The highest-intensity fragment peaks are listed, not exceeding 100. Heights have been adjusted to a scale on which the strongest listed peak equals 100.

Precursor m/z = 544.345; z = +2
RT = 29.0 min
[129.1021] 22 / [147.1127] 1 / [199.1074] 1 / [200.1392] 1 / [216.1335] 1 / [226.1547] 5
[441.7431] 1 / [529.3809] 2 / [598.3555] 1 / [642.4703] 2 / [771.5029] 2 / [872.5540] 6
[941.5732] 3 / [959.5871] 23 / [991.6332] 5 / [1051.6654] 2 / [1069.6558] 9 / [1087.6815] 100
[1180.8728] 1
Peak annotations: y1 (147.1127); y4 (529.3809); y5 (642.4703); y6 (771.5029); y7 (872.5540); y8 (959.5871); b2 (216.1335); b8 (941.5732); y1-H2O (129.1021); b2-NH3 (199.1074); prec (1087.6815)
ID: KSTELLIRK, probability 0.99
Modified residues: none
Chemical formula: C48H90N14O14
Monoisotopic mass: 1086.6761 Da
Bonds covered: 6 of 8
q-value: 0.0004
Neutral mass: 1086.675 Da
Residues whose order the peaks leave open: L6-R8

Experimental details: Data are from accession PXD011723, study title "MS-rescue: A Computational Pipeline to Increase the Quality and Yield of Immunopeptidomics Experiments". Organism of origin: Homo sapiens. Was there a digestion step? No, the peptides were measured without protease treatment. Instrument of acquisition: Orbitrap Fusion Lumos.